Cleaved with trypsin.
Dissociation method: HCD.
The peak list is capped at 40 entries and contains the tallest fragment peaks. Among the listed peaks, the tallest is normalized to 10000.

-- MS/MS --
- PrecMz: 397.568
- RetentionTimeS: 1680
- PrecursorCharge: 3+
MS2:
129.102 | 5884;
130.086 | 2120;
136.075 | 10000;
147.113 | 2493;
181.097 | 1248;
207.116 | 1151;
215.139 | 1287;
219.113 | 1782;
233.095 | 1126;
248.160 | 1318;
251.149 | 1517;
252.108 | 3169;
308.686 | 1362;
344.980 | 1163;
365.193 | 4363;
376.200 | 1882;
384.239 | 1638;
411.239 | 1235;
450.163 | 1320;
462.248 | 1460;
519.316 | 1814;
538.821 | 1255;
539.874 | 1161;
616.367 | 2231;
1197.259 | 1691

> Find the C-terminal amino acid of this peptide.
Lysine, written K.

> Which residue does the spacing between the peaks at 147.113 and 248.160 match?
Gap: 101.047 | Match: threonine (T) | Residue mass: 101.048

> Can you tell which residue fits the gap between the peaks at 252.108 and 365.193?
Observed 113.085, residue mass 113.084, matched to leucine or isoleucine (L/I).

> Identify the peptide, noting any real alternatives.
NHLPLPASITK - 99%

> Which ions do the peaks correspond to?
129.102 [y1-H2O], 130.086 [y1-NH3], 147.113 [y1], 248.160 [y2], 252.108 [b2], 308.686 [y6++], 365.193 [b3], 462.248 [b4], 519.316 [y5], 538.821 [y10++], 616.367 [y6]

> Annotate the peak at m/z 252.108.
Ion: b2. m/z: 252.108. Corresponds to the first 2 residues (NH), charge 1+.

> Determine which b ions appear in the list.
b2, b3 and b4.